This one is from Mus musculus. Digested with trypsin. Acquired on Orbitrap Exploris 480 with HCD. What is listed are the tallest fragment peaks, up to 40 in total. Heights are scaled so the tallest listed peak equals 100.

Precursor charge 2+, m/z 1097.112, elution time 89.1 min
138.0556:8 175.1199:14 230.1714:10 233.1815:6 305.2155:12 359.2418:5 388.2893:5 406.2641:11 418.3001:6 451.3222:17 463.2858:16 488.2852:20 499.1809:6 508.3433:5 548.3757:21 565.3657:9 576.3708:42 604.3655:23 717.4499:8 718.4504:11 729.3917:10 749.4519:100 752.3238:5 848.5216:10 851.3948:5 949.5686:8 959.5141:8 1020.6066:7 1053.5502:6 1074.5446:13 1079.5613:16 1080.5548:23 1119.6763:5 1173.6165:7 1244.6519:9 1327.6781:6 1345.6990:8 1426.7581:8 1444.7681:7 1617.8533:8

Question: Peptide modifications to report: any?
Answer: Yes, it carries a TMTpro tag on the N-terminus and a TMTpro tag on K17.

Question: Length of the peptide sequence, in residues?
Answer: A total of 17 residues.

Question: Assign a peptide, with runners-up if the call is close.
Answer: [TMTpro]-TGLPGNDDVATVPSGGK[TMTpro]
Confidence: very high, 99%

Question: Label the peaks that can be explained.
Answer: cleaved tag 305.2155, b1 406.2641, y1 451.3222, b2 463.2858, int PGNDD 499.1809, y2 508.3433, a3 548.3757, y3 565.3657, b3 576.3708, y5 749.4519, y6 848.5216, y7 949.5686, b7 959.5141, y8 1020.6066, b8 1074.5446, y9 1119.6763, b9 1173.6165, b10 1244.6519, b11-H2O 1327.6781, b11 1345.6990, b12-H2O 1426.7581, b12 1444.7681, y14 1617.8533

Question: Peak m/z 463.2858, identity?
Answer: The m/z 463.2858 peak is b2, meaning the first 2 residues (TG), charge 1+.

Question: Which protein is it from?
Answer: Teneurin-2 (Tenm2, Q9WTS5), residues 420 to 436.